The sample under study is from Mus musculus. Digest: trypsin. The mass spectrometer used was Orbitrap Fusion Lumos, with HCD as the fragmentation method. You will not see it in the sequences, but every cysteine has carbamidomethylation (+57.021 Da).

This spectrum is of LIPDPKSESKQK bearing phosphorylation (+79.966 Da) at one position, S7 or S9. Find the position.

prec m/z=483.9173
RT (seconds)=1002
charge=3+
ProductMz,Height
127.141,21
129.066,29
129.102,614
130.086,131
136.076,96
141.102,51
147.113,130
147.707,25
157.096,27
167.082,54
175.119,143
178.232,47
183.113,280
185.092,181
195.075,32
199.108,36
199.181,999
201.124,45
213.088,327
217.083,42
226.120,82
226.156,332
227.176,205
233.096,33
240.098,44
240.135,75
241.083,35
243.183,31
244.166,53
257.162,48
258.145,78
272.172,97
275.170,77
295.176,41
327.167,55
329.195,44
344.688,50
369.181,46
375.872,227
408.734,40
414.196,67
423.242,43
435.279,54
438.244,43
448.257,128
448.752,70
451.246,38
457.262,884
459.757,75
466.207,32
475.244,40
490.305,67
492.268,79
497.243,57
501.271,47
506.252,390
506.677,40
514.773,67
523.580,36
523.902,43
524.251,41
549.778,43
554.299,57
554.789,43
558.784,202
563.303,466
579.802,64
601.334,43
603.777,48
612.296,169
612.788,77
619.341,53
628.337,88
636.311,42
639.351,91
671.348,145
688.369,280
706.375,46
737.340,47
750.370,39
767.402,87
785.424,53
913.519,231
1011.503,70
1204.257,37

Localization to S7 is in line with y_4 at 490.305 and y_5 at 619.341; localization to S9 is not. With the modification at S7, the peptide reads LIPDPKS(ph)ESKQK.

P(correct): 0.98
Fragment ions: 129.10 is y_1-H2O; 130.09 is y_1-NH3; 147.11 is y_1; 185.09 is int PD-CO; 199.18 is a_2; 213.09 is int PD; 217.08 is int ES; 226.16 is int PK; 227.18 is b_2; 257.16 is y_2-H2O; 258.15 is y_2-NH3; 275.17 is y_2; 344.69 is y_6-H3PO4^2; 408.73 is y_7-H3PO4^2; 457.26 is y_8-H3PO4^2; 475.24 is b_9-H3PO4^2; 490.31 is y_4; 497.24 is y_8-H2O^2; 506.25 is y_8^2; 514.77 is y_9-H3PO4^2; 524.25 is b_9^2; 563.30 is y_10-H3PO4^2; 601.33 is y_5-H2O; 603.78 is y_10-NH3^2; 612.30 is y_10^2; 619.34 is y_5; 688.37 is y_6-H3PO4; 913.52 is y_8-H3PO4; 1011.50 is y_8